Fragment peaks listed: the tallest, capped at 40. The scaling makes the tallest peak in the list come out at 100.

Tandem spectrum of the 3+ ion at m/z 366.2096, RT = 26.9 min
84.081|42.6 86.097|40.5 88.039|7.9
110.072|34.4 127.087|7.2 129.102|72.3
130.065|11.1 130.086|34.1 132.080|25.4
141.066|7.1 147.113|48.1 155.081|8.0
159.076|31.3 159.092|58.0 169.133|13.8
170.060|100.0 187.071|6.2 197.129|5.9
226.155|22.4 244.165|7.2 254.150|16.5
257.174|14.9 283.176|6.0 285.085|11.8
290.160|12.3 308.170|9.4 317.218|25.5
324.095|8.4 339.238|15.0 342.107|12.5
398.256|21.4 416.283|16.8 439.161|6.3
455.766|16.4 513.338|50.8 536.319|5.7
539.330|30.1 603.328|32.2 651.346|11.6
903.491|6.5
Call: WDGPKPVGIK (firm, 99%)
PTMs: none
Chemical formula: C52H81N13O13
Monoisotopic mass: 1095.6077 Da
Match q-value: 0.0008
Taxon: Sordaria macrospora
Peptide ends: one end was not made by the enzyme
Annotated peaks: 129.102 (y1-H2O); 159.092 (imm(W)); 513.338 (y5); 147.113 (y1); 84.081 (imm(K-NH3)); 86.097 (imm(L/I)); 130.086 (y1-NH3); 317.218 (y3); 398.256 (y8²⁺); 416.283 (y4); 254.150 (internal PVG); 455.766 (y9²⁺); 257.174 (y5²⁺); 88.039 (imm(D)); 283.176 (internal GPK)

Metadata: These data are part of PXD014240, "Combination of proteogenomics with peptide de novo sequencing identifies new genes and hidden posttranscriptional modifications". Sample: Sordaria macrospora. Recorded for this sample: strain: R19027 (wild type); genotype: wild type; genome: PRJNA391581; material: mycelium; time: 7 days; medium: BMM liquid medium; method: trypsin digestion, pH 8. Digestion was done with trypsin.